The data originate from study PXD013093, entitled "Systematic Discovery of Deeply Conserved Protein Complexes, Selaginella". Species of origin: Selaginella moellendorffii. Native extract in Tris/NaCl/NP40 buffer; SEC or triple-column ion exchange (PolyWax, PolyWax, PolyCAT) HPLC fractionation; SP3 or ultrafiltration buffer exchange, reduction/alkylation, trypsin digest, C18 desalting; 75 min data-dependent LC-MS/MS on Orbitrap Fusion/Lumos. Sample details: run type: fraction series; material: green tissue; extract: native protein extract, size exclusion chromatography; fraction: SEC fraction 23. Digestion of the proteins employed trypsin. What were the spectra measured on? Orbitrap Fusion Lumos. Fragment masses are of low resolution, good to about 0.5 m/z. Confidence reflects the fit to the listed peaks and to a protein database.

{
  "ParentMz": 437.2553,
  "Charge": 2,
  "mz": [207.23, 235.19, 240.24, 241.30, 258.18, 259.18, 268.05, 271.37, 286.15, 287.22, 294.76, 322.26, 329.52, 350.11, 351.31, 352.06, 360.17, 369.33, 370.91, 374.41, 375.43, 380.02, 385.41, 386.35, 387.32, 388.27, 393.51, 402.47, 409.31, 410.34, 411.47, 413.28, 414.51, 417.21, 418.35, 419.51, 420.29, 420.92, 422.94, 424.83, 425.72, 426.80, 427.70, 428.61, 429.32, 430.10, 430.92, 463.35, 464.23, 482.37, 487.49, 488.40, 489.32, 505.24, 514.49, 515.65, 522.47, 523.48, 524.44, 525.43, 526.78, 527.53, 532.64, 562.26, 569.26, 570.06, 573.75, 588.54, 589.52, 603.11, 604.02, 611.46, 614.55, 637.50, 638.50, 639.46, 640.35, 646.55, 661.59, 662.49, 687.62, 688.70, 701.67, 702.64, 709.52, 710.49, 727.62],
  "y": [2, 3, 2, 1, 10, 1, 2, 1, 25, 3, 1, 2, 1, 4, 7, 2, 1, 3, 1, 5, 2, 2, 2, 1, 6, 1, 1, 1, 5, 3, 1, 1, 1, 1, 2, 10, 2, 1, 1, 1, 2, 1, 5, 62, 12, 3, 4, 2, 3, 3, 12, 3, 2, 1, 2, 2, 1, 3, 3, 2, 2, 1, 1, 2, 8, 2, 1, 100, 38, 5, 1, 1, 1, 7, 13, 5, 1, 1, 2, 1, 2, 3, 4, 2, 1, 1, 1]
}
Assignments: [(374.41, "y3 +NLK"), (487.49, "y4 +I"), (588.54, "y5 +T"), (701.67, "y6 +I"), (286.15, "b3 +DGI"), (387.32, "b4 +T"), (369.33, "b4-H2O"), (482.37, "b5-H2O"), (258.18, "a3"), (428.61, "precursor-H2O 2+"), (375.43, "y3 iso1"), (388.27, "b4 iso1"), (488.40, "y4 iso1"), (589.52, "y5 iso1"), (702.64, "y6 iso1")]
Candidates, best first:
1. DGITINLK 0.99
Mods: none
Chemical formula: C38H68N10O13
Theoretical neutral mass: 872.4967 Da